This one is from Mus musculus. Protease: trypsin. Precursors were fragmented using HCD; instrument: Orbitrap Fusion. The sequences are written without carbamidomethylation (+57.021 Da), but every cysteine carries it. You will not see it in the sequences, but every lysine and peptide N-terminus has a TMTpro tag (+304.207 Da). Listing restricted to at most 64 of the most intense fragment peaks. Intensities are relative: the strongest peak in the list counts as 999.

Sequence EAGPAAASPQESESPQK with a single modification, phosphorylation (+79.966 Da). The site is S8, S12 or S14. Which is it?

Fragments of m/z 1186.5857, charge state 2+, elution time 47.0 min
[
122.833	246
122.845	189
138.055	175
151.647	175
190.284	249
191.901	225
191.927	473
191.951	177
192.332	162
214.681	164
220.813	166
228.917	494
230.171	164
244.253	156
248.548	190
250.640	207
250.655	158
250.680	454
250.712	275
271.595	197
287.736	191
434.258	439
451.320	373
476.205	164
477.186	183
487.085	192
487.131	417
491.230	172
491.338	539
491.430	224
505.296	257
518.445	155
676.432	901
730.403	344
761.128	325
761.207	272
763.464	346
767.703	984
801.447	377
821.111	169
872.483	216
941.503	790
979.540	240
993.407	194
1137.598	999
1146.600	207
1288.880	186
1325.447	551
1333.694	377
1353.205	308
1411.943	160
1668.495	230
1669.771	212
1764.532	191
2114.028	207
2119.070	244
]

The modification must be on S8, not on S12, to fit y6 at 979.540 and y9 at 1333.694. When tested against y4 at 763.464, y6 at 979.540 and y9 at 1333.694, the placement at S8 holds and the placement at S14 does not. The site turns out to be S8: EAGPAAAS(+79.97)PQESESPQK.

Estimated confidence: almost certain
Ions assigned:
434.258 → b1
451.320 → y1
505.296 → b2
676.432 → y3
730.403 → b5
763.464 → y4
801.447 → b6
872.483 → b7
941.503 → b8-H3PO4
979.540 → y6
1137.598 → precursor-H3PO4 2+
1333.694 → y9